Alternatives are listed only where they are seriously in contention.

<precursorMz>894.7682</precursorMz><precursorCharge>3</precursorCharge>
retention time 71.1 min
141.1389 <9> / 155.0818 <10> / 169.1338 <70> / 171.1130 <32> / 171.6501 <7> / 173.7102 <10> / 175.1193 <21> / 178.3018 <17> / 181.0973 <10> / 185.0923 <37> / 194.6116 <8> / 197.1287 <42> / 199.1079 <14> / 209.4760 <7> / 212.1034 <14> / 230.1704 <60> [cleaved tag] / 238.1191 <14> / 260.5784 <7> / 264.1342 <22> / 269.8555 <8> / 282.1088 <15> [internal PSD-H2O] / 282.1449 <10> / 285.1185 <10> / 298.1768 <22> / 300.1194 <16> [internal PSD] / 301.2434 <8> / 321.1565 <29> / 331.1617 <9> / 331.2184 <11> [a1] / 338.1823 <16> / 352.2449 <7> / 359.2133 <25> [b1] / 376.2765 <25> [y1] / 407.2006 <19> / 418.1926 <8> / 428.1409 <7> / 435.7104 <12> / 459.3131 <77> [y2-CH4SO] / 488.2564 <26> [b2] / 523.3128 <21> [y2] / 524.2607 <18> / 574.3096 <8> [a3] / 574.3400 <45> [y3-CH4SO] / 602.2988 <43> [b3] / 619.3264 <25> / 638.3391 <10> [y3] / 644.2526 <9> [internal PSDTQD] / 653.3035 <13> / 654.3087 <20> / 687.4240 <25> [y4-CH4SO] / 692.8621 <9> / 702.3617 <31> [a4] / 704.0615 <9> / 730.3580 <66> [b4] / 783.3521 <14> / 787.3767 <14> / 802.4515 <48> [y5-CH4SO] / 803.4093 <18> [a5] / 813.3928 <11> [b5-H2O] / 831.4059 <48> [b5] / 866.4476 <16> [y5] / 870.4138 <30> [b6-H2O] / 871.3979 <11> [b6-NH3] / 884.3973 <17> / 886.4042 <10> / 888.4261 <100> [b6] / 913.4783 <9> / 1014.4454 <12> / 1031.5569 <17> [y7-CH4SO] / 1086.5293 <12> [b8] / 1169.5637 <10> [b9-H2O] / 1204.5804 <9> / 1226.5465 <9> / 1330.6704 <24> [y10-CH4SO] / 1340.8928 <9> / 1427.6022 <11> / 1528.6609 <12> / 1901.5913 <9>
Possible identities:
* [TMT6plex]-EENQTGPTTTPSDTQDLDM[Oxidation]K[TMT6plex] 0.99
Modifications: a TMT 6/10/11-plex tag on the N-terminus, oxidation on M19 and a TMT 6/10/11-plex tag on K20; Monoisotopic mass: 2681.2744 Da; Mass error: +3.1 ppm; Backbone bonds with an ion: 11 of 19; Protein's organism: Mus musculus; Order not shown by the fragments: P7-T8, T9-Q15, D16-L17

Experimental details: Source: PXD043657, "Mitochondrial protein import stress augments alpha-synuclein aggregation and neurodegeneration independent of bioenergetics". Organism: Mus musculus. Sample details: material: spinal cord, Triton X-100 insoluble fraction; extract: 0.5% Triton X-100 insoluble fraction. Protein digestion was performed with trypsin. The instrument used was Orbitrap Fusion Lumos.